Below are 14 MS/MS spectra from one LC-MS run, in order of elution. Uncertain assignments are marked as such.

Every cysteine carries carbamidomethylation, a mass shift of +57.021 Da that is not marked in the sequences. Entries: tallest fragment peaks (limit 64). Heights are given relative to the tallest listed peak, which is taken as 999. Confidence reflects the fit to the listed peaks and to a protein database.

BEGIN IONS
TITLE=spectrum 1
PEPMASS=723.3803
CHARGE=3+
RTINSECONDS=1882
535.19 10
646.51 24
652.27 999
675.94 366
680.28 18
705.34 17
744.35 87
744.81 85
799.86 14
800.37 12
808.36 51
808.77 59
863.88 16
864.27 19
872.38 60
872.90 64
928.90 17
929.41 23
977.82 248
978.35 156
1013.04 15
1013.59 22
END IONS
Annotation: y13 2+ 744.81, y14 2+ +Q 808.77, y15 2+ +Q 872.90, y16 2+ +L 929.41, y17 2+ +P 977.82, y17 3+ 652.27, y18 3+ +A 675.94
Likeliest peptide: AAAPLQQPAAQQETFRPQSK picked at isotope +1 (prob. 0.90)
Modified residues: none | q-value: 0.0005

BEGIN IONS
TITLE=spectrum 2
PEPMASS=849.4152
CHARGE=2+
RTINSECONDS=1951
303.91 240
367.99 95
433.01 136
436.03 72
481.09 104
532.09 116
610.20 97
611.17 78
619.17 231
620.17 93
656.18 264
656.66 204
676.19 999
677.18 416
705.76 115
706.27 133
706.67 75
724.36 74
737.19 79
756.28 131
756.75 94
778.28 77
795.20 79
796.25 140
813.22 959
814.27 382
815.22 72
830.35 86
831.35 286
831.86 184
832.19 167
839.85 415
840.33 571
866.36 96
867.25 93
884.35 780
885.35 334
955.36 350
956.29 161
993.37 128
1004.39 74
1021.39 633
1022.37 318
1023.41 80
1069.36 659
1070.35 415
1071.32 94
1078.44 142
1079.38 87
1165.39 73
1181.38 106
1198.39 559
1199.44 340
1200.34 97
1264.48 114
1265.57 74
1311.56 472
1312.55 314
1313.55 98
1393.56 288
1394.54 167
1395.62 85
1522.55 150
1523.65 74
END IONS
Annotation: y2 +ER 303.91, y3 +E 433.01, y4 +V 532.09, y5 +S 619.17, y6 +G 676.19, y7 +H 813.22, y8 +A 884.35, y9 +A 955.36, y10 +N 1069.36, y11 +E 1198.39, y12 +L 1311.56, y12 2+ 656.18, y13 2+ +V 706.27, y14 2+ +T 756.28, b11 1021.39, b12 +G 1078.44, b13 +S 1165.39, b14 +V 1264.48, b15 +E 1393.56, b16 +E 1522.55, y11-NH3 1181.38, b5-H2O 367.99, b6-H2O 481.09, b7-H2O 610.20, b8-H2O 724.36, b10-H2O 866.36, b11-NH3 1004.39, a11 993.37, b9-NH3 or y7-NH3 796.25, p-H2O 2+ 840.33, y5 iso1 620.17, y6 iso1 677.18, y7 iso1 814.27, y8 iso1 885.35, y9 iso1 956.29, b11 iso1 1022.37, y10 iso1 1070.35, b12 iso1 1079.38, y11 iso1 1199.44, b14 iso1 1265.57, y12 iso1 1312.55, b15 iso1 1394.54, b16 iso1 1523.65
Likeliest peptide: GGATVLENAAHGSVEER picked at isotope +1 (prob. 0.98)
Modified residues: none | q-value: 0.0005

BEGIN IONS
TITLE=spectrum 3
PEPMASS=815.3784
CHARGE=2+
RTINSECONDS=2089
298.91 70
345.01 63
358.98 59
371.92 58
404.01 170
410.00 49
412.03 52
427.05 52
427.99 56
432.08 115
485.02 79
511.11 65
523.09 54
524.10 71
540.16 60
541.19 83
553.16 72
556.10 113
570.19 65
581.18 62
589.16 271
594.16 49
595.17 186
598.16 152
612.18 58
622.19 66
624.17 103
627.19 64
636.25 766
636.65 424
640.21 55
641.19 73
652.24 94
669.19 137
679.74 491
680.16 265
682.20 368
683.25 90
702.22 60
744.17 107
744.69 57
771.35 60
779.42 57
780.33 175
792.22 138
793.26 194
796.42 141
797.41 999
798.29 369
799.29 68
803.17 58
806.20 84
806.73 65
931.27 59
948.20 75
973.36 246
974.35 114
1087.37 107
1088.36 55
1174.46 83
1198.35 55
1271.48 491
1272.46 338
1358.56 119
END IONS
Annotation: y3 +GIR 345.01, y4 +S 432.08, y5 +Y 595.17, y6 +S 682.20, y8 +YQ 973.36, y9 +N 1087.37, y10 +S 1174.46, y11 +P 1271.48, y11 2+ 636.25, y12 +S 1358.56, y12 2+ 679.74, y13 2+ +E 744.17, b4 358.98, b9 948.20, b11 +SY 1198.35, y7-NH3 793.26, y11-H2O 2+ 627.19, b7-NH3 640.21, b8-NH3 803.17, b9-NH3 931.27, a5 427.99, y7-H2O or a8 792.22, p-H2O 2+ 806.20, y6 iso1 683.25, y8 iso1 974.35, y9 iso1 1088.36, y11 iso1 1272.46
Likeliest peptide: AAESPSNYQSYSGIR (prob. 0.99)
Modified residues: none | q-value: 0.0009

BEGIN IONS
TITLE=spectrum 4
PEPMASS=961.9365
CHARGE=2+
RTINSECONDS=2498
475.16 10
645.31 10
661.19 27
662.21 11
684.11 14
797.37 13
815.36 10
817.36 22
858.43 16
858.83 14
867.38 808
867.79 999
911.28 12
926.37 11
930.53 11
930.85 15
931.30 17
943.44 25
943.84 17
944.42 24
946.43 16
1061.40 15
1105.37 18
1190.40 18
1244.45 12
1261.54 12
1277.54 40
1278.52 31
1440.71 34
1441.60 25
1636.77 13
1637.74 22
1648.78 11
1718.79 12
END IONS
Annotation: y5 475.16, y7 +AD 661.19, y9 +GV 817.36, y13 1277.54, y14 +Y 1440.71, y17 2+ +PPV 867.79, b12 1261.54, y7 iso1 662.21, y13 iso1 1278.52, y14 iso1 1441.60
Likeliest peptide: TSPPVYSEDEGVADEAAGK picked at isotope +1 (prob. 0.99)
Modified residues: none | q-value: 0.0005

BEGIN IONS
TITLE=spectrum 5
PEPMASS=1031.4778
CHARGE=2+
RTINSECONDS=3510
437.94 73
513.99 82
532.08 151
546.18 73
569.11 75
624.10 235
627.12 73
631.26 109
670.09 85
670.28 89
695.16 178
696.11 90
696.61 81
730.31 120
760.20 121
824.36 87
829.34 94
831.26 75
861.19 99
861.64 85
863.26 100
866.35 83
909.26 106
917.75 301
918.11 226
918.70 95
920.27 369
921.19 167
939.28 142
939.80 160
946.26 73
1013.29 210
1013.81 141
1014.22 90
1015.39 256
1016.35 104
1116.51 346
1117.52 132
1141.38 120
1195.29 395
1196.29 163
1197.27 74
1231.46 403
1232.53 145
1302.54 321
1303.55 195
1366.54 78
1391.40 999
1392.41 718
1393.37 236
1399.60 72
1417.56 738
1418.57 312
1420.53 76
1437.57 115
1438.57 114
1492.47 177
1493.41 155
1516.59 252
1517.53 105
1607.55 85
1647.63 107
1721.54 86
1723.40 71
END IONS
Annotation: y3 +CMK 437.94, y5 +GE 624.10, y6 +A 695.16, y8 +PA 863.26, y9 +G 920.27, y11 +CD 1195.29, y13 +PV 1391.40, y13 2+ 696.61, y14 +T 1492.47, y15 +D 1607.55, y16 +N 1721.54, y16 2+ 861.19, y17 2+ +I 917.75, b5 569.11, b6 +T 670.28, b8 +PV 866.35, b10 +CD 1141.38, b13 +GPA 1366.54, b14 +A 1437.57, b14-NH3 1420.53, y6 iso1 696.11, y9 iso1 921.19, y11 iso1 1196.29, y13 iso1 1392.41, b14 iso1 1438.57, y14 iso1 1493.41
Likeliest peptide: ILINDTPVCDGPAAGECMK picked at isotope +1 (prob. 0.50); IIINDTPVCDGPAAGECMK picked at isotope +1 (prob. 0.50)
The I/L forms fit the peaks equally well.

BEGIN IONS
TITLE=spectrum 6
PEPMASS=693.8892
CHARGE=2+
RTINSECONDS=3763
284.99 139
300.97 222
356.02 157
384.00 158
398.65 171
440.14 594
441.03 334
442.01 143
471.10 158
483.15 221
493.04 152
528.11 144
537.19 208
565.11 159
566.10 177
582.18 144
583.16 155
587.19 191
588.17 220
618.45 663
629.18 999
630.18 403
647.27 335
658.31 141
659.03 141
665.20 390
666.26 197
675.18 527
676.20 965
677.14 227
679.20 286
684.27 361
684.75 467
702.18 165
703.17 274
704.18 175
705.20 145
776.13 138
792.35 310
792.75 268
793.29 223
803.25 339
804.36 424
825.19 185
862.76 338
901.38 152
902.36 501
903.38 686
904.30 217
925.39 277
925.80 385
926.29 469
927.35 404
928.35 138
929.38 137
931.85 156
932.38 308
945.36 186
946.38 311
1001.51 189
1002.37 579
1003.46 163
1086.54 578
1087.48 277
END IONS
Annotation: y4 440.14, y5 +F 587.19, y6 +D 702.18, y7 +T 803.25, y8 +V 902.36, y9 +V 1001.51, b3 +LGN 284.99, b4 +V 384.00, b5 +V 483.15, b6 +V 582.18, b9 +TDF 945.36, a4 356.02
Likeliest peptide: LGNVVVTDFPPAR picked at isotope +2 (prob. 0.90)
Modified residues: none | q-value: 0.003

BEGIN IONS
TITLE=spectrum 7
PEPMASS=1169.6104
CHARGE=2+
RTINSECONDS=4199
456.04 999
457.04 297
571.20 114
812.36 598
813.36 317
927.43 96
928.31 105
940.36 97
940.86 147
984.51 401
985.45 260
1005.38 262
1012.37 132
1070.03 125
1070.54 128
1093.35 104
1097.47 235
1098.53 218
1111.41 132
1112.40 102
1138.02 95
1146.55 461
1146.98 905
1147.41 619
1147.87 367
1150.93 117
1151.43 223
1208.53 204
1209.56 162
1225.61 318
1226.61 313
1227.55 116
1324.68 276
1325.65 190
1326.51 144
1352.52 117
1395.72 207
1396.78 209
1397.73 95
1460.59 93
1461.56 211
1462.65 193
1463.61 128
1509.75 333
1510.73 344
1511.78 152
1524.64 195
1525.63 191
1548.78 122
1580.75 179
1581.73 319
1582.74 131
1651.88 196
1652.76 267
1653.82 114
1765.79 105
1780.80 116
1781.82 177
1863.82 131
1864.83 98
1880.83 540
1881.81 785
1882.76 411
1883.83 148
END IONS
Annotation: y4 456.04, y5 +D 571.20, y7 +LK 812.36, y8 +D 927.43, y9 +G 984.51, y10 +L 1097.47, y11 +Q 1225.61, y12 +V 1324.68, y13 +A 1395.72, y14 +N 1509.75, y15 +A 1580.75, y16 +A 1651.88, y17 +E 1780.80, y18 2+ +V 940.36, b10 1012.37, b11 +V 1111.41, b13 +QL 1352.52, b15 +GD 1524.64, b17 +LK 1765.79, b18 +D 1880.83, y11-NH3 1208.53, b11-H2O 1093.35, b18-NH3 1863.82, y7 iso1 813.36, y9 iso1 985.45, b11 iso1 1112.40, y11-NH3 iso1 1209.56, y12 iso1 1325.65, y13 iso1 1396.78, y14 iso1 1510.73, b15 iso1 1525.63, b18-NH3 iso1 1864.83
Likeliest peptide: TPEEVEAANAVQLGDLKDPIAR picked at isotope +2 (prob. 0.98)
Modified residues: none | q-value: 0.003

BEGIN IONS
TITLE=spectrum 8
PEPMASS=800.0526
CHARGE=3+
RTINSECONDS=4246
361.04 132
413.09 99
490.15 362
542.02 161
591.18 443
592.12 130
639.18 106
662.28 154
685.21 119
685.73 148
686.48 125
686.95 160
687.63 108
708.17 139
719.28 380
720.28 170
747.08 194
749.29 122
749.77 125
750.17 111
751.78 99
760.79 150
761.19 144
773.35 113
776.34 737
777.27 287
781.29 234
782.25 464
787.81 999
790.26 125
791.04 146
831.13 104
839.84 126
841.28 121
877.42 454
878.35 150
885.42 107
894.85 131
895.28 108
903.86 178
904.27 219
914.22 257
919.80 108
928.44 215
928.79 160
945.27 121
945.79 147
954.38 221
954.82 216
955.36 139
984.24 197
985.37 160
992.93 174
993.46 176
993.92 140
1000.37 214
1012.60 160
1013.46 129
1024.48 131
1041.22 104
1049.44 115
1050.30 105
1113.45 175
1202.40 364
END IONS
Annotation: y4 490.15, y5 +T 591.18, y6 +A 662.28, y7 +G 719.28, y8 +G 776.34, y9 +T 877.42, y10 +F 1024.48, y14 2+ 749.29, y16 2+ +GK 841.28, y18 2+ +SS 928.44, y19 2+ +E 992.93, y20 2+ +I 1049.44, b4 413.09, b8 773.35, b11 +KPD 1113.45, b14 2+ +EMF 760.79, b16 2+ +TG 839.84, b18 2+ +GA 904.27, b19 2+ +T 954.38, b14-H2O 2+ 751.78, b18-H2O 2+ 894.85, y5 iso1 592.12, y7 iso1 720.28, y8 iso1 777.27, y9 iso1 878.35
Likeliest peptide: EGLIESSGKPDEMFTGGATPAFR picked at isotope +1 (prob. 0.99)
Modified residues: none | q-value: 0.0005

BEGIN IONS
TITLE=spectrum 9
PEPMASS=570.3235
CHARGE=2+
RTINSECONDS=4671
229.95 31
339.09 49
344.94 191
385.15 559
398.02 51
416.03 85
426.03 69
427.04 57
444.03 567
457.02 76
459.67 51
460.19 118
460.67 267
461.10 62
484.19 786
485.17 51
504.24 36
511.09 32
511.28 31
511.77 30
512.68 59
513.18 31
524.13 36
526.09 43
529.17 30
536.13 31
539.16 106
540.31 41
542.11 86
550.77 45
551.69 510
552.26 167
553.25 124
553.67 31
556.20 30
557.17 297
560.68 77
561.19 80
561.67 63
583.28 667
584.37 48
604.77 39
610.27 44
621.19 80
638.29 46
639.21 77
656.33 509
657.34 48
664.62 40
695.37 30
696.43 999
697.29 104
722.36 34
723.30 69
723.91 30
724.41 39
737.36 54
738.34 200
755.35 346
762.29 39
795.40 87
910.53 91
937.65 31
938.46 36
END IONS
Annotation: y3 +PIR 385.15, y4 +V 484.19, y5 +V 583.28, y6 +L 696.43, y7 +V 795.40, y8 +D 910.53, y9 2+ +N(deam) 513.18, b2 +NN(deam) 229.95, b3 +D 344.94, b4 +V 444.03, b5 +L 557.17, b6 +V 656.33, b7 +V 755.35, b4-H2O 426.03, b5-H2O 539.16, b6-H2O 638.29, b6-NH3 639.21, b7-H2O 737.36, b7-NH3 738.34, a4 416.03, a5 529.17, y4 iso1 485.17, b5-H2O iso1 540.31, y5 iso1 584.37, b6 iso1 657.34, y6 iso1 697.29
Likeliest peptide: NN(deam)DVLVVPIR (prob. 0.65); N(deam)NDVLVVPIR (prob. 0.30)
The peaks do not settle the modification site.

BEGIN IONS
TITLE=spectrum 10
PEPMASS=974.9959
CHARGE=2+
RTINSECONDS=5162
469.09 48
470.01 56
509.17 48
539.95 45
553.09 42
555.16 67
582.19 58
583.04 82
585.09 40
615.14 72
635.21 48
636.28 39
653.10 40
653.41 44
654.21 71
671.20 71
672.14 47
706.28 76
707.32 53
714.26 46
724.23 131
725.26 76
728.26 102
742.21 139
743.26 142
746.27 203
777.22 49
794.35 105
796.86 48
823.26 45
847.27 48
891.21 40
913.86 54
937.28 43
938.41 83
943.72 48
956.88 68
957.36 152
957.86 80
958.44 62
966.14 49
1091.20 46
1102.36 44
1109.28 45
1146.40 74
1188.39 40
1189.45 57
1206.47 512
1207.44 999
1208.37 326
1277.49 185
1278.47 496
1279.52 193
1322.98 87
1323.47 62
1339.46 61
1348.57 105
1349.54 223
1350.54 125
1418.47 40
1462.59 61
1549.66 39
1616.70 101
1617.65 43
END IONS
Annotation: y6 823.26, y7 +N(deam) 938.41, y10 +PTA 1207.44, y11 +A 1278.47, y12 +A 1349.54, y13 +L 1462.59, y14 +S 1549.66, y16 2+ +SG 847.27, b8 671.20, b9 +A 742.21, b17 1616.70, y10-H2O 1189.45, b6-H2O 469.09, b7-H2O 582.19, b8-H2O 653.41, b8-NH3 654.21, b9-H2O 724.23, b9-H2O iso1 725.26, y10 iso1 1208.37, y11 iso1 1279.52, y12 iso1 1350.54, b17 iso1 1617.65
Likeliest peptide: LAASGSLAAPTAN(deam)FDLDWK (prob. 0.50); LAASGSLAAPTANFDLDWK picked at isotope +1 (prob. 0.40)
Either deamidation, or the instrument picked a heavier isotope.

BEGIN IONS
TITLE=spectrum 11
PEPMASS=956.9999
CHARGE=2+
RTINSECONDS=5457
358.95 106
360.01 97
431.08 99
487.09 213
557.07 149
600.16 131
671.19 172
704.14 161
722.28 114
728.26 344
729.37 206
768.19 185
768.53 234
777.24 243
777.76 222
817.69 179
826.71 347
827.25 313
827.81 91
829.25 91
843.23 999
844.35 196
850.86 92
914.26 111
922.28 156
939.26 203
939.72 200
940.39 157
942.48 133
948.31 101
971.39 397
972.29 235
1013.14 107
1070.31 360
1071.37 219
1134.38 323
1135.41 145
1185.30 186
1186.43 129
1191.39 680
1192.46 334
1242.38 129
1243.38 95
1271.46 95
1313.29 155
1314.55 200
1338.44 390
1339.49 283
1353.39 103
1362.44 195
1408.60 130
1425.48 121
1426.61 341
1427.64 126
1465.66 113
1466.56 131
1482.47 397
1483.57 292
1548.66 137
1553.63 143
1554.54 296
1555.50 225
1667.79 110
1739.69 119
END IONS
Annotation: y3 +IAR 358.95, y4 +Q 487.09, y5 +L 600.16, y6 +A 671.19, y7 +G 728.26, y8 +N(deam) 843.23, y9 +Q 971.39, y10 +Y 1134.38, y11 +G 1191.39, y12 +F 1338.44, y13 +S 1425.48, y14 +G 1482.47, y15 +A 1553.63, y15 2+ 777.24, y16 2+ +V 826.71, b3 +FLV 360.01, b4 +A 431.08, b7 +GSF 722.28, b10 +GYQ 1070.31, b11 +N(deam) 1185.30, b12 +G 1242.38, b13 +A 1313.29, b14 +L 1426.61, b15 +Q 1554.54, b16 +I 1667.79, b6-H2O 557.07, b7-H2O 704.14, a9 914.26, y7 iso1 729.37, y8 iso1 844.35, y9 iso1 972.29, b10 iso1 1071.37, y10 iso1 1135.41, b11 iso1 1186.43, y11 iso1 1192.46, b12 iso1 1243.38, y12 iso1 1339.49, b14 iso1 1427.64, y14 iso1 1483.57, b15 iso1 1555.50
Likeliest peptide: FLVAGSFGYQN(deam)GALQIAR (prob. 0.95)
Modified residues: deamidation on N11 | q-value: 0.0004

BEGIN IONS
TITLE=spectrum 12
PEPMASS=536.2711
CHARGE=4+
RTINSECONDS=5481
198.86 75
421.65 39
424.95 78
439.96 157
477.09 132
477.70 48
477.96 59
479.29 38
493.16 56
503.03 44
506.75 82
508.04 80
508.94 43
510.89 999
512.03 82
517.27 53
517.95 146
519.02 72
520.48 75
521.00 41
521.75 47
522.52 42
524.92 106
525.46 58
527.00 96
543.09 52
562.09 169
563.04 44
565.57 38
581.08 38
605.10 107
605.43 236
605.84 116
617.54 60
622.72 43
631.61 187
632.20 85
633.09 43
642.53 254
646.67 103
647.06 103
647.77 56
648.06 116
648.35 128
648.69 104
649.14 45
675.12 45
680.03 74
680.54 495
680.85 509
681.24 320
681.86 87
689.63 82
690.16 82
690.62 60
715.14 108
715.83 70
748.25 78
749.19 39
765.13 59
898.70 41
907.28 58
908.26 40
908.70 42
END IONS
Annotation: y5 562.09, y10 2+ 647.06, y12 2+ +VH 765.13, y14 3+ +WV 605.43, y15 3+ +E 648.35, y16 3+ +P 680.85, b8 2+ 506.75, b10 2+ +IH 632.20, y5 iso1 563.04
Likeliest peptide: TPEWVVHYIHMWSQLSK picked at isotope +1 (prob. 0.99)
Modified residues: none | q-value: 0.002

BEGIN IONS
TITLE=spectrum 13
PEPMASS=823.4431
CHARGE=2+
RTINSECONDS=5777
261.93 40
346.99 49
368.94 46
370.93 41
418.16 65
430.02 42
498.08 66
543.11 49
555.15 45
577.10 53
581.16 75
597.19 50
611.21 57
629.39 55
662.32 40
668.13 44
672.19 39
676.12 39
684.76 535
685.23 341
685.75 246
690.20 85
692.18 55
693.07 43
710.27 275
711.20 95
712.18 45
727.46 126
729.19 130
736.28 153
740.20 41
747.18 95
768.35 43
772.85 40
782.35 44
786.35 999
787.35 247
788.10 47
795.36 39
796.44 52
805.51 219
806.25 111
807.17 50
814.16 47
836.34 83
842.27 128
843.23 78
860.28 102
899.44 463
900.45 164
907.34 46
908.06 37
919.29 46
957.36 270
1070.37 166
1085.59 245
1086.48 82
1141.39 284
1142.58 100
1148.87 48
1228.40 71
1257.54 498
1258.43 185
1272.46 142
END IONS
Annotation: y4 418.16, y8 786.35, y9 +L 899.44, y10 +W 1085.59, y11 +G 1142.58, y12 +N(deam) 1257.54, y12 2+ 629.39, y14 2+ +TL 736.28, b7 747.18, b8 +L 860.28, b9 +P 957.36, b12 +SAI 1228.40, y8-H2O 768.35, y14-H2O 2+ 727.46, b6-H2O 543.11, b7-H2O 729.19, b8-H2O 842.27, y8 iso1 787.35, y9 iso1 900.45, y10 iso1 1086.48, y12 iso1 1258.43
Likeliest peptide: SSTLN(deam)GWLPSAILGTK (prob. 0.99)
Modified residues: deamidation on N5 | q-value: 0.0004

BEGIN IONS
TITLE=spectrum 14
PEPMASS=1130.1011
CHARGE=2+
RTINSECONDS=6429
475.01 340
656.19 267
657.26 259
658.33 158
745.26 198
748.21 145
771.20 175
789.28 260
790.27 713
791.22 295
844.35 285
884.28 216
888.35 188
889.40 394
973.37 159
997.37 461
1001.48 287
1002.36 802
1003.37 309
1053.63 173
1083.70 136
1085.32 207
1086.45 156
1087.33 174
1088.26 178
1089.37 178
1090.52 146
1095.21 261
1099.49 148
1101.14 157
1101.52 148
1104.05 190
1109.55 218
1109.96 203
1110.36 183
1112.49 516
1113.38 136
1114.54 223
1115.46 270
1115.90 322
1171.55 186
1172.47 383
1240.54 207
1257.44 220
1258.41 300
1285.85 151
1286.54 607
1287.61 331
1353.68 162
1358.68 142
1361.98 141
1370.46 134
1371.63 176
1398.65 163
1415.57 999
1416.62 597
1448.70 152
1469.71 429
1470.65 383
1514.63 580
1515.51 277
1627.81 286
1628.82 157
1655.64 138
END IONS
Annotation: y8 790.27, y9 +V 889.40, y10 +L 1002.36, y11 +I 1115.46, y12 +G 1172.47, y13 +N 1286.54, y14 +E 1415.57, y15 +V 1514.63, y16 +L 1627.81, y20 2+ 1001.48, b8 745.26, b9 +V 844.35, b10 +E 973.37, b11 +N 1087.33, b13 +GI 1257.44, b14 +L 1370.46, b15 +V 1469.71, b17 +DA 1655.64, b13-NH3 1240.54, y8 iso1 791.22, y10 iso1 1003.37, y13 iso1 1287.61, y14 iso1 1416.62, b15 iso1 1470.65, y15 iso1 1515.51, y16 iso1 1628.82
Likeliest peptide: ADAIGGFLVENGILVDAN(deam)GTALK (prob. 0.90)
Modified residues: deamidation on N18 | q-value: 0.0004

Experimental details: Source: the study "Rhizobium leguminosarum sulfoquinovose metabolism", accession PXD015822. Sampled organism(s): Rhizobium cf. leguminosarum. Whole-cell lysates in SDS buffer, acetone precipitation, urea/thiourea resuspension, TCEP reduction, chloroacetamide alkylation, overnight trypsin digestion, C18 StageTip cleanup; label-free DDA on LTQ Orbitrap Elite. Conditions of this sample: material: whole cell lysate; treatment: sulfoquinovose. enzyme=trypsin. The fragmentation method was CID, and the measurements were made on LTQ Orbitrap Elite. Fragments were measured at unit resolution, so match them within 0.5 m/z.